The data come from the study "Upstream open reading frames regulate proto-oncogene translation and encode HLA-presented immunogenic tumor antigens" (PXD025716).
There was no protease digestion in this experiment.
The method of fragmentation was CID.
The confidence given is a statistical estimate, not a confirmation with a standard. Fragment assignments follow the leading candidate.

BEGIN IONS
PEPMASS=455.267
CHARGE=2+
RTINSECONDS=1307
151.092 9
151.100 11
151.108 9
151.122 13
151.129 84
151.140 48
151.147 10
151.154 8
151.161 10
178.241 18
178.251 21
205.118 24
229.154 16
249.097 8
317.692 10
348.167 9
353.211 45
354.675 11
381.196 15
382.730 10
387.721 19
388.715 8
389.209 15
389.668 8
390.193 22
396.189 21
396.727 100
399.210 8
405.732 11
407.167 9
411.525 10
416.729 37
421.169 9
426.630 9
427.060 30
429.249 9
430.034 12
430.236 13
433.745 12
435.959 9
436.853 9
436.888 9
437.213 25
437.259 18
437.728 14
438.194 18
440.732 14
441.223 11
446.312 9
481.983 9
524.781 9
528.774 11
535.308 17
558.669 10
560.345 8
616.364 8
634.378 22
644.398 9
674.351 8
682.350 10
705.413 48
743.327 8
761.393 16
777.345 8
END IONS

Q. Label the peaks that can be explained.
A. y2 +SV (205.118), y6 (616.364), b4 (535.308), b5 +V (634.378), b5 2+ (317.692), b6 +A (705.413), b6 2+ (353.211), b7 2+ +S (396.727), b7-H2O 2+ (387.721)

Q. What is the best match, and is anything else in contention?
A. HRLQVASV
Estimated probability: 0.99
Could also be: none found

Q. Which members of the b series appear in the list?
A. b4, b5, b6 and b7.

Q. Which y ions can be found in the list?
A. y2 and y6.

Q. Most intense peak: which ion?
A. m/z 396.727: b7 2+, the first 7 residues (HRLQVAS), charge 2+.